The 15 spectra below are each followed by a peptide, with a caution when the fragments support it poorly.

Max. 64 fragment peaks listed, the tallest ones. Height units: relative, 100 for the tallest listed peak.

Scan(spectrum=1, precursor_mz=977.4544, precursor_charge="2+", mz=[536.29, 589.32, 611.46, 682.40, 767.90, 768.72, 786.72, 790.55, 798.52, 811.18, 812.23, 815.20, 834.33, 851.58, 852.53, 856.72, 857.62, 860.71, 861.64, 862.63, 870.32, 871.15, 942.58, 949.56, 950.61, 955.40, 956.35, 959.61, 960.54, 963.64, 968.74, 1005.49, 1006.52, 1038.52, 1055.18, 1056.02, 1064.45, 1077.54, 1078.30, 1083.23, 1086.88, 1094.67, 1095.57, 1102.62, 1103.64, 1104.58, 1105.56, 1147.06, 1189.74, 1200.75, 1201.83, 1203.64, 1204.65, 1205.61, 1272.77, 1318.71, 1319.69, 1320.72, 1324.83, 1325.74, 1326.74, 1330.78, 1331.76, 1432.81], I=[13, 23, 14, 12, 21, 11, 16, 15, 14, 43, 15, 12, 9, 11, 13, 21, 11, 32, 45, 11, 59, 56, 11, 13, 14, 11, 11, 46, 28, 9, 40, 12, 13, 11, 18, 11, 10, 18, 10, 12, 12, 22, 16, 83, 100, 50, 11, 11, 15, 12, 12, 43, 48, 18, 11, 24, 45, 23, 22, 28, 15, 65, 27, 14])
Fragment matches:
* 611.46 = y5
* 682.40 = y6
* 811.18 = y7
* 812.23 = y7 isotope
* 851.58 = b7
* 870.32 = y15^2
* 1005.49 = y9 or b9
* 1102.62 = y10
* 1203.64 = y11
* 1318.71 = y12
Ranked matches:
1) TIC[Carbamidomethyl]FLDTPGHEAFSAMR selected as M+1, probability 99%
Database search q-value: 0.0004 | Species: Chlamydomonas reinhardtii | Measured neutral mass: 1952.894 Da (M+1 peak)

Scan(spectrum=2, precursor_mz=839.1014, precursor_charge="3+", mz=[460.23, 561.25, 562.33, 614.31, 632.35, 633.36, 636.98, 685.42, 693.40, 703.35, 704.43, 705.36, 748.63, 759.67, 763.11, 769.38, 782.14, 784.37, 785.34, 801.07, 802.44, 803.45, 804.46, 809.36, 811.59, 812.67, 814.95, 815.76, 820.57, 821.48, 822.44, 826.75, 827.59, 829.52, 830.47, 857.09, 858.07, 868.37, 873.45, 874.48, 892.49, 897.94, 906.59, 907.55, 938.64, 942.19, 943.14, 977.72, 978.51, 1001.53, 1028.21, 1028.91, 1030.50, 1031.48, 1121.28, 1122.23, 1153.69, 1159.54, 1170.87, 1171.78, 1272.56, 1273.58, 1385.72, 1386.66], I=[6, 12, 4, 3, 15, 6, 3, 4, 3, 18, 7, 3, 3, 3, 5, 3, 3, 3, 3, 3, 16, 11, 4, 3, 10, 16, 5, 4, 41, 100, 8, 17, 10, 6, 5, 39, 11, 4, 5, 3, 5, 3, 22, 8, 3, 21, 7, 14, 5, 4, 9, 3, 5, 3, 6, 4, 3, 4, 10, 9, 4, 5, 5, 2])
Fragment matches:
* 460.23 = y4
* 561.25 = y5
* 562.33 = y5 isotope
* 614.31 = y6-H2O
* 632.35 = y6
* 633.36 = y6 isotope
* 636.98 = b12^2
* 693.40 = b13^2
* 703.35 = y7
* 704.43 = y7 isotope
* 802.44 = y8
* 812.67 = b15-H2O^2
* 821.48 = b15^2
* 857.09 = b16^2
* 873.45 = y9
* 874.48 = y9 isotope
* 906.59 = b17^2
* 942.19 = b18^2
* 977.72 = b19^2
* 1001.53 = y10
* 1028.21 = b20^2
* 1030.50 = b10
* 1031.48 = b10 isotope
* 1121.28 = b22^2
* 1159.54 = b11
* 1170.87 = b23^2
* 1272.56 = b12
* 1385.72 = b13
* 1386.66 = b13 isotope
Ranked matches:
1) FLGPDGTENVELLQQAVAATDAVR selected as M+1, probability 90%
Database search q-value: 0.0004 | Species: Chlamydomonas reinhardtii | Measured neutral mass: 2514.282 Da (M+1 peak)

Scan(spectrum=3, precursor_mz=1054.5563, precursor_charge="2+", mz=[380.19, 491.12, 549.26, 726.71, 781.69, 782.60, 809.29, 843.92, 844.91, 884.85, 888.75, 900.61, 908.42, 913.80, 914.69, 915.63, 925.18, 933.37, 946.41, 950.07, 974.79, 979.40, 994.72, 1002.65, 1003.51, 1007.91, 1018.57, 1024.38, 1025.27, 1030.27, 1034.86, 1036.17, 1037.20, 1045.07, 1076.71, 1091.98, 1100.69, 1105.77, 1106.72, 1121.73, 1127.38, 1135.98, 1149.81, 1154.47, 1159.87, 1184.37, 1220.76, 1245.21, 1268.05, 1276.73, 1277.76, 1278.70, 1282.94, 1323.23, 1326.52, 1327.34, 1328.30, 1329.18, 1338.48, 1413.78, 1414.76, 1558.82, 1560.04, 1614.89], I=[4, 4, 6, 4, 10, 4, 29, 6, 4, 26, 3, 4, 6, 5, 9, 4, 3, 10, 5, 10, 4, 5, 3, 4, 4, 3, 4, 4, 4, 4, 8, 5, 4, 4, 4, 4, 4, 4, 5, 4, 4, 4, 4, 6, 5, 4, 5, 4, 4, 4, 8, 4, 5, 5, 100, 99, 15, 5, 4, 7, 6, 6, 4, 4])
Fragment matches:
* 380.19 = b3
* 549.26 = y4
* 933.37 = y16^2
* 1002.65 = b9
* 1045.07 = p-H2O^2
* 1105.77 = y9
* 1220.76 = y10
* 1277.76 = y11
* 1278.70 = y11 isotope
* 1413.78 = b13-NH3
* 1558.82 = b14
* 1614.89 = y14
Ranked matches:
1) LEHLSLHGN[Deamidated]PVMTKPNYR selected as M+1, probability 35%
2) LEHLSLHGNPVMTKPNYR selected as M+2, probability 15%
Measured neutral mass: 2107.098 Da (M+1 peak)

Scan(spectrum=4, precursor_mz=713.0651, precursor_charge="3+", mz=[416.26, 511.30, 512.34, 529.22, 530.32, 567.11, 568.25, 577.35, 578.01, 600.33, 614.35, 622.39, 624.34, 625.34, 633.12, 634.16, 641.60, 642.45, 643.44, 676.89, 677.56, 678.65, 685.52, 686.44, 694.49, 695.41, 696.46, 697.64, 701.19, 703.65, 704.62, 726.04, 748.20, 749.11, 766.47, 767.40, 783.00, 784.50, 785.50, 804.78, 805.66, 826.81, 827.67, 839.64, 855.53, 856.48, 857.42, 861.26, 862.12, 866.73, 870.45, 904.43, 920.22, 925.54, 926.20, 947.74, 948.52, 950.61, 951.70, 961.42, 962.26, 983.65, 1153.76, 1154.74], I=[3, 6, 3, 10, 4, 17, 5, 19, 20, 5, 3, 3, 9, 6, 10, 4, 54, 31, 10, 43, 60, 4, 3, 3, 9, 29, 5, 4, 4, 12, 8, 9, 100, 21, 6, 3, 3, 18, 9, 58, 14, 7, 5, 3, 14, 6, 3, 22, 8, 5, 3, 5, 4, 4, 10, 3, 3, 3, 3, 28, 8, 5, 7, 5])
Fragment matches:
* 511.30 = b5-H2O
* 529.22 = b5 or y11^2
* 577.35 = y12^2
* 624.34 = b6-H2O
* 641.60 = y13^2
* 676.89 = y14^2
* 695.41 = b7-H2O
* 703.65 = y15-H2O^2
* 748.20 = y16^2
* 766.47 = b8-H2O
* 784.50 = b8
* 785.50 = b8 isotope
* 804.78 = y17^2
* 855.53 = b9
* 856.48 = b9 isotope
* 861.26 = y18^2 or b19^2
* 961.42 = y20^2
* 983.65 = b10
* 1153.76 = y12
* 1154.74 = y12 isotope
Ranked matches:
1) SQAELLAAAQPDAAAVAAALRK selected as M+1, probability 90%
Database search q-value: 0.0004 | Species: Chlamydomonas reinhardtii | Measured neutral mass: 2136.173 Da (M+1 peak)

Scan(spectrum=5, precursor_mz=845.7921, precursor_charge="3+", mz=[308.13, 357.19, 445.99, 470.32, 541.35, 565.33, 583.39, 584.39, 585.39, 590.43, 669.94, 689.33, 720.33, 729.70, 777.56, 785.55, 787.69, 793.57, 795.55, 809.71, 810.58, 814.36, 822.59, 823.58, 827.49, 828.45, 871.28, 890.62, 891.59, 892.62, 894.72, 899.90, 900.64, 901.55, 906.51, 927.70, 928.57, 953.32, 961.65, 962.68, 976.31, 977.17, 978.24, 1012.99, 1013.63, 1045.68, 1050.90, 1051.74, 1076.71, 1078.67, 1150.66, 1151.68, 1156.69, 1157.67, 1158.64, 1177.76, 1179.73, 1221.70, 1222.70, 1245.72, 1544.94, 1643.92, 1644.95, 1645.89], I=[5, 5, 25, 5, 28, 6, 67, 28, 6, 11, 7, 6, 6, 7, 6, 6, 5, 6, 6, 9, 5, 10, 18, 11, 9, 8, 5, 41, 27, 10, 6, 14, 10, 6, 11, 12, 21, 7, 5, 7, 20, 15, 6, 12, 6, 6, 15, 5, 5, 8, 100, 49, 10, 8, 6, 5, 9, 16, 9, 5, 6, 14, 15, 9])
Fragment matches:
* 445.99 = y8^2
* 565.33 = y5-H2O
* 583.39 = y5
* 584.39 = y5 isotope
* 669.94 = b13-H2O^2
* 689.33 = y13^2
* 729.70 = b14^2
* 793.57 = y7
* 814.36 = b7
* 822.59 = b16^2
* 871.28 = b17^2
* 890.62 = y8
* 891.59 = y8 isotope
* 927.70 = b8
* 961.65 = y9
* 976.31 = b19^2
* 1076.71 = y10
* 1156.69 = b11
* 1157.67 = b11 isotope
* 1177.76 = y11
* 1643.92 = b16
* 1644.95 = b16 isotope
Ranked matches:
1) VSWLAEQLSAASLTDAPPIPPELK selected as M+2, probability 90%
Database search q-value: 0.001 | Species: Chlamydomonas reinhardtii | Measured neutral mass: 2534.354 Da (M+2 peak)

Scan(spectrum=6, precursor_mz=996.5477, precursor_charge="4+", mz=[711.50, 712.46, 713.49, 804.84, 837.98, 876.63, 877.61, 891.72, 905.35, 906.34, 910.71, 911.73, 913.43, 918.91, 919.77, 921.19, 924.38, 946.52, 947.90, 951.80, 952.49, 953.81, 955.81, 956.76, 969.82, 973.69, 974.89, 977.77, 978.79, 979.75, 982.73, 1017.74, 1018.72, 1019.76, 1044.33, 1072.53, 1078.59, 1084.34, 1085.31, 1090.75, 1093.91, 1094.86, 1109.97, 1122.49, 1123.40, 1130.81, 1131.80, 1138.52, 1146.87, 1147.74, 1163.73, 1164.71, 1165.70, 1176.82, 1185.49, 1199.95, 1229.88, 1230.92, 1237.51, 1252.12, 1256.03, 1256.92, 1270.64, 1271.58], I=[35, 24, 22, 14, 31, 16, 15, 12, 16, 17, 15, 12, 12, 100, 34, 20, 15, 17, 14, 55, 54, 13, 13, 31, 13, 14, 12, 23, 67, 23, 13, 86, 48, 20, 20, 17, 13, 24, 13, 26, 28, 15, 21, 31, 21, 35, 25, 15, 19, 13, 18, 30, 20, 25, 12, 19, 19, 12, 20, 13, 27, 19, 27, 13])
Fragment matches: no assignments
Ranked matches: no confident match
Measured neutral mass: 3982.162 Da

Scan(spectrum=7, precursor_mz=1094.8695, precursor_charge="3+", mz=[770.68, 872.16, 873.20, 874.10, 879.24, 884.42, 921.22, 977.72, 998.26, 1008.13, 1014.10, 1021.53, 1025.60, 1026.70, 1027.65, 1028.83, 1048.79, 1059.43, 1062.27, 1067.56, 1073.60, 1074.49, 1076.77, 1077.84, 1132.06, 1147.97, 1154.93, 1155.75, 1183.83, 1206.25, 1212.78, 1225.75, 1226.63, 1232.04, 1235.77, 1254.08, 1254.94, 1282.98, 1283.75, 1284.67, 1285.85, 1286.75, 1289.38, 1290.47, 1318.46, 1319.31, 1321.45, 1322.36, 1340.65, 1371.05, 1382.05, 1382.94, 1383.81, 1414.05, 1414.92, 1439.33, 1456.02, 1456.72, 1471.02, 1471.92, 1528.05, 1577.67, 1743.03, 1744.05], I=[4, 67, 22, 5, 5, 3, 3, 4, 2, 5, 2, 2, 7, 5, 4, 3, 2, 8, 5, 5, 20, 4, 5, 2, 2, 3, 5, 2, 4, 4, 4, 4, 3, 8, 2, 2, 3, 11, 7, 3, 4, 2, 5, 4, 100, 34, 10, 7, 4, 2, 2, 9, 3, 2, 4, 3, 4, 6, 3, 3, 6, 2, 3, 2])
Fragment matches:
* 1025.60 = y8
* 1026.70 = y8 isotope
* 1321.45 = y24^2
* 1340.65 = y11
Ranked matches:
1) KVLNSVAM[Oxidation]DGVVVIGEGEKDEAPMLYC[Carbamidomethyl]GER selected as M+1, probability 90%
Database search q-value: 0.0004 | Measured neutral mass: 3281.587 Da (M+1 peak)

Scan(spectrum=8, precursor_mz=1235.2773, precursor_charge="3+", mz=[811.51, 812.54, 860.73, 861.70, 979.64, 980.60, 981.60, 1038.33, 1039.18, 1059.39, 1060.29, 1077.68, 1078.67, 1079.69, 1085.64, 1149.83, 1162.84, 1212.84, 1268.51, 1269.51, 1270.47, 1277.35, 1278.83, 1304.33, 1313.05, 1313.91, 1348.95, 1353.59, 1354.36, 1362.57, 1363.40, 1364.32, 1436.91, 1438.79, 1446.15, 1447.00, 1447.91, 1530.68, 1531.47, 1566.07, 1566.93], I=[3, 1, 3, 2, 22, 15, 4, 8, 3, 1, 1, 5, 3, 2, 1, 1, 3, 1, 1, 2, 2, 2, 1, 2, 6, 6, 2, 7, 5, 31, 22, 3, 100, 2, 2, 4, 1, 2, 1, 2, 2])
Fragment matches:
* 811.51 = y9
* 812.54 = y9 isotope
* 979.64 = y11
* 980.60 = y11 isotope
* 1277.35 = b26^2
* 1362.57 = b28^2
* 1446.15 = b30^2
* 1447.00 = y30^2
Ranked matches:
1) ATLIAGLVAQHEAAM[Oxidation]AEEGEEGGATEAVPAPAAPAASAR selected as M+2, probability 90%
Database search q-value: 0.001 | Species: Chlamydomonas reinhardtii | Measured neutral mass: 3702.810 Da (M+2 peak)

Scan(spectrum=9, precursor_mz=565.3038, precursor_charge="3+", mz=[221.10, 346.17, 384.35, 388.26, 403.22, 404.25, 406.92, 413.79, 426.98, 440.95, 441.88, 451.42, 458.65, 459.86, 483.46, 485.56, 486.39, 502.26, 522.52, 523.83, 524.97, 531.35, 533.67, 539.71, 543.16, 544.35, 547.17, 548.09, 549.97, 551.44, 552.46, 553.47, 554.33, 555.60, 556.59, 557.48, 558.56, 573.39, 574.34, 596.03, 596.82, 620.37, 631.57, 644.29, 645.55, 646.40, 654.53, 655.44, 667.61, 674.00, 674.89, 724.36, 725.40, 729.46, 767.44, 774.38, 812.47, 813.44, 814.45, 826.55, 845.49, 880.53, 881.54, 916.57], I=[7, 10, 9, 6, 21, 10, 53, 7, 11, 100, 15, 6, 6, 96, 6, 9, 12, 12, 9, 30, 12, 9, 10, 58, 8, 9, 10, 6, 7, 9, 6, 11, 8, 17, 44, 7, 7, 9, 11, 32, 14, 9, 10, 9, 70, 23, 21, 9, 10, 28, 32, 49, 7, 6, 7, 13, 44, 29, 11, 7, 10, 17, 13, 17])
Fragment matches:
* 346.17 = y3
* 384.35 = b7^2
* 403.22 = y4
* 406.92 = y9^2
* 440.95 = b8^2
* 502.26 = y5
* 551.44 = b11-H2O^2
* 573.39 = y6
* 596.03 = b12^2
* 644.29 = y7
* 645.55 = b13^2
* 674.00 = b14^2
* 767.44 = b7
* 812.47 = y9
* 813.44 = y9 isotope
* 880.53 = b8
Ranked matches:
1) RPEAGQQLPAAAVGGNR selected as M+2, probability 99%
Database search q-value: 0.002 | Species: Chlamydomonas reinhardtii | Measured neutral mass: 1692.890 Da (M+2 peak)

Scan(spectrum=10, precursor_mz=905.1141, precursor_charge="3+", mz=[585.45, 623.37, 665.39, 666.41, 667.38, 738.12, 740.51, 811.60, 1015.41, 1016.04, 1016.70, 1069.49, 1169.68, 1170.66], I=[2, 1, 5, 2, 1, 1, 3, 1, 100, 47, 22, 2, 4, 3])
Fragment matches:
* 665.39 = b17^3
Ranked matches:
1) LWDYQSGDC[Carbamidomethyl]AVTFKGHKSAVSSLR selected as M+1, probability 60%
Measured neutral mass: 2712.320 Da (M+1 peak)

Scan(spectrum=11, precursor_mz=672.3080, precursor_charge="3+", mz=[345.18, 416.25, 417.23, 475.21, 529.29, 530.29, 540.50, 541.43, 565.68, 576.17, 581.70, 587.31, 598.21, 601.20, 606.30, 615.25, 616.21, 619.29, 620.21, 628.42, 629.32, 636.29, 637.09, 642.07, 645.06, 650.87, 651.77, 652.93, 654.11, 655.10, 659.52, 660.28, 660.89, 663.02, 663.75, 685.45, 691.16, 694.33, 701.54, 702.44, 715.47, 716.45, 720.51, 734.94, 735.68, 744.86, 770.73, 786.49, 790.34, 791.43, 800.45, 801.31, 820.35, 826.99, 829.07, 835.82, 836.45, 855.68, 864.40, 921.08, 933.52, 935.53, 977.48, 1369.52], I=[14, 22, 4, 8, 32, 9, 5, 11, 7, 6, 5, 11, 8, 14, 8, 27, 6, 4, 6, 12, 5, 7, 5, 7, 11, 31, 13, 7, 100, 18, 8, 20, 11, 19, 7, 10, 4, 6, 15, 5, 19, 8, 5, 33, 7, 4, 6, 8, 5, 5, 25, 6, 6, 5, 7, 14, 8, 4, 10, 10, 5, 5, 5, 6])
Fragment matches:
* 345.18 = y3
* 416.25 = y4
* 417.23 = y4 isotope
* 475.21 = b4
* 529.29 = y5
* 530.29 = y5 isotope
* 576.17 = b5
* 598.21 = y11^2
* 606.30 = b10-H2O^2
* 615.25 = b10^2
* 628.42 = y6
* 629.32 = y6 isotope
* 650.87 = b11^2
* 663.02 = y12^2
* 685.45 = b12-H2O^2
* 691.16 = b6
* 694.33 = b12^2
* 715.47 = y7
* 716.45 = y7 isotope
* 720.51 = y13^2
* 734.94 = b13-H2O^2
* 786.49 = y8
* 800.45 = b14^2
* 820.35 = b7
* 835.82 = b15^2
* 864.40 = b16^2
* 921.08 = b17^2
* 1369.52 = b12-H2O
Ranked matches:
1) VM[Oxidation]DITDEDM[Dioxidation]MASVIAGIR, probability 50%
2) VM[Oxidation]DITDEDMM[Dioxidation]ASVIAGIR, probability 40%
Species: Chlamydomonas reinhardtii | Measured neutral mass: 2013.902 Da

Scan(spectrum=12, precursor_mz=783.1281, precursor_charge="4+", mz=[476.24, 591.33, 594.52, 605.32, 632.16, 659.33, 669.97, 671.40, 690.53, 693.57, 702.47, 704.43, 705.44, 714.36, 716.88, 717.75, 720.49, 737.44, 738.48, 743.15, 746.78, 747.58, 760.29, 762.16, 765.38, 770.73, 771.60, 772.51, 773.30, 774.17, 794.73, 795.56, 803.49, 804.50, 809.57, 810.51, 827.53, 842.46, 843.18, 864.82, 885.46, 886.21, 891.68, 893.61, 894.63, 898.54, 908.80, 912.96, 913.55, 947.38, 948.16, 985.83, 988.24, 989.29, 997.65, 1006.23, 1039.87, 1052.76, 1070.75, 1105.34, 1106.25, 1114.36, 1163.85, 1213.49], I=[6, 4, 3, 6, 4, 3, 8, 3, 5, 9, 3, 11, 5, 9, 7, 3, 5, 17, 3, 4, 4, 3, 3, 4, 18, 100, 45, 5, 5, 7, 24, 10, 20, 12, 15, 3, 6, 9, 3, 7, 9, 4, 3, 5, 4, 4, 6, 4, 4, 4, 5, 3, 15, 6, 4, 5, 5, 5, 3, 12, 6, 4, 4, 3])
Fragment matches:
* 476.24 = y3
* 605.32 = y4
* 704.43 = y5
* 705.44 = y5 isotope
* 803.49 = y6
* 804.50 = y6 isotope
* 842.46 = b23^3
* 885.46 = y7-NH3 or b24^3
* 912.96 = b17^2
Ranked matches:
1) VIHVGQPAAPDHQDFDPWESVVVEWDR selected as M+1, probability 98%
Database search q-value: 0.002 | Species: Chlamydomonas reinhardtii | Measured neutral mass: 3128.483 Da (M+1 peak)

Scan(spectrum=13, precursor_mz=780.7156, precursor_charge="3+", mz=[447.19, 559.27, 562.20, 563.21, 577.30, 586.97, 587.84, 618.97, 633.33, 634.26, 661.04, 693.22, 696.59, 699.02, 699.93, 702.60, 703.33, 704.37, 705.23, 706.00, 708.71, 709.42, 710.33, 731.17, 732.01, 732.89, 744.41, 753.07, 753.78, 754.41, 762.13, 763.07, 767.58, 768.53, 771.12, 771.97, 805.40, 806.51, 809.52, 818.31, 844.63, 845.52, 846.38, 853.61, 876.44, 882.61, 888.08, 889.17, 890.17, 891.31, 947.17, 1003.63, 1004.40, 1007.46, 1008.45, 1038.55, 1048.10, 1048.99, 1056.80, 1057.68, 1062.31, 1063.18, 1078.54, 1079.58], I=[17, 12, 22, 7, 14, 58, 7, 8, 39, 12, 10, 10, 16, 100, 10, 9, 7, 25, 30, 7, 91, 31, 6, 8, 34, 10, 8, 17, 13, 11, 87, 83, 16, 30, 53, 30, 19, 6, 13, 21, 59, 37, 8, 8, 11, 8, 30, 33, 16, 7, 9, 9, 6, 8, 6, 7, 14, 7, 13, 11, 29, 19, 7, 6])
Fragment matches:
* 447.19 = y5
* 562.20 = y6
* 563.21 = y6 isotope
* 633.33 = y7
* 634.26 = y7 isotope
* 661.04 = b14^2
* 696.59 = b15^2
* 704.37 = y8
* 732.01 = b16^2
* 767.58 = b17^2
* 805.40 = y9
* 806.51 = y9 isotope
* 844.63 = b19-H2O^2 or b8
* 853.61 = b19^2
* 876.44 = y10
* 889.17 = b20^2
* 1003.63 = b23^2
* 1007.46 = b9
* 1008.45 = b9 isotope
* 1056.80 = y24^2
* 1078.54 = b10
Ranked matches:
1) LLPAFC[Carbamidomethyl]AAYAGGGAAAATAADGGSAR selected as M+2, probability 99%
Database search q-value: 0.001 | Species: Chlamydomonas reinhardtii | Measured neutral mass: 2339.125 Da (M+2 peak)

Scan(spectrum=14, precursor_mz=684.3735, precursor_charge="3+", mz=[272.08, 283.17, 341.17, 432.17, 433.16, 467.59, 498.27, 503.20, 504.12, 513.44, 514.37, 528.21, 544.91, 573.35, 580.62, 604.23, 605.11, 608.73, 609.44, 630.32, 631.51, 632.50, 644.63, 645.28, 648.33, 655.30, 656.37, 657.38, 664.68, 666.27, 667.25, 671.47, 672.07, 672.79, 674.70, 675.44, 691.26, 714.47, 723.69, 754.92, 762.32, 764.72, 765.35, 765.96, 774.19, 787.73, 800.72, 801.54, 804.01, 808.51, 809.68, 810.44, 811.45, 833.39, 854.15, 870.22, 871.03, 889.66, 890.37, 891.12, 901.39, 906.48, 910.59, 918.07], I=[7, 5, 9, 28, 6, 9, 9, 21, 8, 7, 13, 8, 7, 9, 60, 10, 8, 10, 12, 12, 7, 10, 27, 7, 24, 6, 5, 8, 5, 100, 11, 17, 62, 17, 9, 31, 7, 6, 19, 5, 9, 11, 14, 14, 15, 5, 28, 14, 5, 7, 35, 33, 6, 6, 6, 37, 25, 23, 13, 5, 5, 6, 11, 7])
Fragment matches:
* 272.08 = y2
* 432.17 = y3
* 433.16 = y3 isotope
* 503.20 = y4
* 504.12 = y4 isotope
* 573.35 = b12^2
* 604.23 = y5
* 608.73 = b13^2
* 644.63 = b14^2
* 675.44 = b7-H2O
* 691.26 = y6
* 723.69 = b16^2
* 762.32 = y7
* 774.19 = b17^2
* 809.68 = b18^2
* 833.39 = y8
* 889.66 = b19^2
* 890.37 = y18^2
* 906.48 = b9
Ranked matches:
1) GVLGRPLNVPAAAAASTAC[Carbamidomethyl]PR selected as M+2, probability 99%
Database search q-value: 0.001 | Species: Chlamydomonas reinhardtii | Measured neutral mass: 2050.099 Da (M+2 peak)

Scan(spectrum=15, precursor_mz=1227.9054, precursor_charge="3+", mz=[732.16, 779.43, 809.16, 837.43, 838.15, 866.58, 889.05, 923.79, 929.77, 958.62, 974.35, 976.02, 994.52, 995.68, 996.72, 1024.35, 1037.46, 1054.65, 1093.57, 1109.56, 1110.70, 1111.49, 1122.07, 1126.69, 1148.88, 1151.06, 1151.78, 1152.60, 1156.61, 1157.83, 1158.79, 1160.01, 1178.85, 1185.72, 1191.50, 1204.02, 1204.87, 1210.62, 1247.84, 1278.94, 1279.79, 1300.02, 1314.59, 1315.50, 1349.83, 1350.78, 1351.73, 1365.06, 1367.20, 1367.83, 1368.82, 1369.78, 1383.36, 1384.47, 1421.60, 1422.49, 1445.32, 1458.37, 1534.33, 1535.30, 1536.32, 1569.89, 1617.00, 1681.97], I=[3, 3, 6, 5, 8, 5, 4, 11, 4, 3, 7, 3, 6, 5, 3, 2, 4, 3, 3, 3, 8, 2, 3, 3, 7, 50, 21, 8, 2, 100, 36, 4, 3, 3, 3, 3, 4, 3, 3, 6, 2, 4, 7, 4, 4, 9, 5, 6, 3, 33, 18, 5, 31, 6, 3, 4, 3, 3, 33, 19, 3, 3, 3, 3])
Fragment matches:
* 779.43 = y7
* 866.58 = y8
* 958.62 = y22^2
* 994.52 = y9
* 1054.65 = b10
* 1093.57 = y10
* 1157.83 = y26^2
* 1278.94 = y28^2
* 1349.83 = b13-H2O
* 1350.78 = b13-NH3
* 1351.73 = b13-NH3 isotope
* 1367.83 = b13
* 1368.82 = b13 isotope
* 1534.33 = y33^2
* 1617.00 = y17
Ranked matches:
1) DPTQGNLLNTALEPGDEGGGAGPGPGSGAVQSGPTMMSR selected as M+1, probability 85%
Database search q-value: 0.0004 | Species: Chlamydomonas reinhardtii | Measured neutral mass: 3680.694 Da (M+1 peak)

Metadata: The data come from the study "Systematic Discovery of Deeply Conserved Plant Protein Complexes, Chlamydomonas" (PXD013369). Sample from Chlamydomonas reinhardtii. Protease: trypsin. Fragments were measured at unit resolution, so match them within 0.5 m/z.